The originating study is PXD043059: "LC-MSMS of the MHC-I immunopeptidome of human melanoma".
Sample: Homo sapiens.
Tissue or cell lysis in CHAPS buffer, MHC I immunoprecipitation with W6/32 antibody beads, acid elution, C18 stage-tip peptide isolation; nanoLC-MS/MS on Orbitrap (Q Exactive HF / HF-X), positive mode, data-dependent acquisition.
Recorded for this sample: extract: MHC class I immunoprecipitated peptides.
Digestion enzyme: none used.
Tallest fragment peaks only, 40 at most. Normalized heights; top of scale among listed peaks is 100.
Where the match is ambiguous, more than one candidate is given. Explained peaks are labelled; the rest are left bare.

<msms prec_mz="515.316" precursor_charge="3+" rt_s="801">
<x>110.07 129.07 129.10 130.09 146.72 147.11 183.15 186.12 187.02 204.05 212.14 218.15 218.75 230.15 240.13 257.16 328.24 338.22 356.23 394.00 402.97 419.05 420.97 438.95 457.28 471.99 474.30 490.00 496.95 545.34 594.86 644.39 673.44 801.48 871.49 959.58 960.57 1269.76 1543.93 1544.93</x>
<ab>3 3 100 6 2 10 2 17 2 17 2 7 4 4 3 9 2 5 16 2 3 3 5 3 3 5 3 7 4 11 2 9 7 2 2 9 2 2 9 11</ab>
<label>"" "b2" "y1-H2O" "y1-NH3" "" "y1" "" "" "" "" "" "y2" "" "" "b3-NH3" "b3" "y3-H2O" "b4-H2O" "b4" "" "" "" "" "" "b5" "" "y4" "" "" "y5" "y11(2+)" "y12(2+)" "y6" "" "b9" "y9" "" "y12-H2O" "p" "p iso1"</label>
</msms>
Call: AGKVTKSAQKAQKAK [high]
PTMs: none
Intensity explained: 72%
Cleavages seen: 10 of 14
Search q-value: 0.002
Precursor neutral mass: 1542.926 Da
Order not shown by the fragments: A1-G2, S7-Q9, Q12-K13